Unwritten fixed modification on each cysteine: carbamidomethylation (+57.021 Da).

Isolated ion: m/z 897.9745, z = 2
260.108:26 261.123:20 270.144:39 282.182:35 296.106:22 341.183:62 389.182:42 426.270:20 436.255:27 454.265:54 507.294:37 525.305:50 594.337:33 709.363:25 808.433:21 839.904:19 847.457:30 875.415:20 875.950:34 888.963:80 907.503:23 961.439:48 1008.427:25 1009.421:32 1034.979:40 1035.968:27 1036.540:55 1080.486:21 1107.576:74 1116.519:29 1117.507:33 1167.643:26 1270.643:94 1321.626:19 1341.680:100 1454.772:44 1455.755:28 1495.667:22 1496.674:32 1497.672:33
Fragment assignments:
y11: 1341.680
y10: 1270.643
p-H2O 2+: 888.963
y9: 1107.576
b4: 341.183
y8: 1036.540
b5: 454.265
b6: 525.305
y12: 1454.772
b3: 270.144
b6-H2O: 507.294
y4: 594.337
y15 2+: 847.457
b5-H2O: 436.255
y5: 709.363
y7: 907.503
y6: 808.433
a5: 426.270
Putative peptide: TPAALAYAEVVDRYQK (99%)
PTMs: none; Calculated mass: 1793.9312 Da; Backbone bonds with an ion: 11 of 15; Neutral mass: 1793.934 Da; Residues the ladder does not order: P2-A3, R13-K16

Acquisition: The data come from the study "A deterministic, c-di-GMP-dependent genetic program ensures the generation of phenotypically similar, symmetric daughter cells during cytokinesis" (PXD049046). The sample under study is from Myxococcus xanthus. The sample: material: cells; treatment: biotin 100 µM and cephalexin 35 µg/ml; time: 4 h; medium: 1% CTT liquid medium; extract: streptavidin enrichment of biotinylated proteins, on-bead tryptic digest. Cleaved with trypsin. Run on Orbitrap Exploris 480, fragmented with HCD.